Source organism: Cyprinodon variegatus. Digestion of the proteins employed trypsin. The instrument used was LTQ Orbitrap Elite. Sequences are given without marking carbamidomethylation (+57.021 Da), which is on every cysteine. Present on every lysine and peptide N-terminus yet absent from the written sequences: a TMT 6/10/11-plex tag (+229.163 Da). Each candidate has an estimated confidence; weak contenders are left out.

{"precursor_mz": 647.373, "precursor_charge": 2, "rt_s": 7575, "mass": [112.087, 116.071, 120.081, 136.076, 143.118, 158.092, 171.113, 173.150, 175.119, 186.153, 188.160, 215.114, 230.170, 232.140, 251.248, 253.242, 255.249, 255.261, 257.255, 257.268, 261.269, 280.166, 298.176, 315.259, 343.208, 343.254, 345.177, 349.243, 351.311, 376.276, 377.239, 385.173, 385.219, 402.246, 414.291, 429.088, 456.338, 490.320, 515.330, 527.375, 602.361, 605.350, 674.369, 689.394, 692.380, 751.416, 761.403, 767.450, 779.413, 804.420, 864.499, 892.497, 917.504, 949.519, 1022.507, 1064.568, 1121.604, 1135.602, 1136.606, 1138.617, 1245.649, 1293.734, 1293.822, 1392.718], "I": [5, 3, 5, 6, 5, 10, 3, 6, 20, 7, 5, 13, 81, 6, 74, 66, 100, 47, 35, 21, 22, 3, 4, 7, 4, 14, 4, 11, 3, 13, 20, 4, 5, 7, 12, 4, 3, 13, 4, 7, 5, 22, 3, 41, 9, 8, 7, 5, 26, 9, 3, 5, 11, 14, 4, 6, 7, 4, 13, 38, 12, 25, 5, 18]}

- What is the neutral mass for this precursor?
  The calculation (m/z − 1.00728) × 2 returns 1292.731 Da.

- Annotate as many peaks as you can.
  y1	175.119
y2	232.140
y4	402.246
y5	515.330
y6	602.361
y7	689.394
y8	804.420
y9	917.504
b1	377.239
b2	490.320
b3	605.350
b4	692.380
b5	779.413
b6	892.497
b7	949.519
y1-NH3	158.092
y2-NH3	215.114
y4-NH3	385.219
b4-H2O	674.369
b5-H2O	761.403
a1	349.243
a5	751.416
a6	864.499
prec	1293.734
SSIG internal	345.177
imm(R-NH3)	112.087
imm(F)	120.081
whole tag	230.170

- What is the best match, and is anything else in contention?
  FLDSSIGIGR, probability 0.99